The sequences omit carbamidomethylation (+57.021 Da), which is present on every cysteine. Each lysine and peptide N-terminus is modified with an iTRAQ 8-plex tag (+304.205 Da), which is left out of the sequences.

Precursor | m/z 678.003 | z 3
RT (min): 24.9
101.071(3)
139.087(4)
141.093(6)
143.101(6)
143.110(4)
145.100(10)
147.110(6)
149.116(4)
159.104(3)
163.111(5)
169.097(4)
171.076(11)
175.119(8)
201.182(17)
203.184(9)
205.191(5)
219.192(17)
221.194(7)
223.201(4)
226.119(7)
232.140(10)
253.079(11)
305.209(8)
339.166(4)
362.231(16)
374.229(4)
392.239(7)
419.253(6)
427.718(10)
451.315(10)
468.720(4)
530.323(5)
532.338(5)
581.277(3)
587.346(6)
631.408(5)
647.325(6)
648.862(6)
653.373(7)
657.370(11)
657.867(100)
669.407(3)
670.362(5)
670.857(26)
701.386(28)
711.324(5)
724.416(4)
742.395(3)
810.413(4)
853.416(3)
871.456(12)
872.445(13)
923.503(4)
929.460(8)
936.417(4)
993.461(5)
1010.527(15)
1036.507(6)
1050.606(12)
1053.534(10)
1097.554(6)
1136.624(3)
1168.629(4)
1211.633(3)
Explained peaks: 175.12 is y1 +R, 711.32 is y6, 468.72 is y8^2+ +PQ, 993.46 is y9 +G, 581.28 is y11^2+ +PA, 362.23 is b1 +G, 530.32 is b3 +PA, 587.35 is b4 +G, 701.39 is b5 +N, 871.46 is b7 +P(ox)G, 647.33 is y6-CH4SO, 929.46 is y9-CH4SO, 1097.55 is y11-CH4SO, 101.07 is Imm-Q
Ranked matches: {"GPAGNP(ox)GPAGPQGFQGM(ox)R": "70%"}

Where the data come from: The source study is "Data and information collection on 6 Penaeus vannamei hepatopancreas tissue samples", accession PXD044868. Origin (species): Penaeus vannamei. Peptides were generated by digestion with trypsin. Note that the instrument was Q Exactive HF.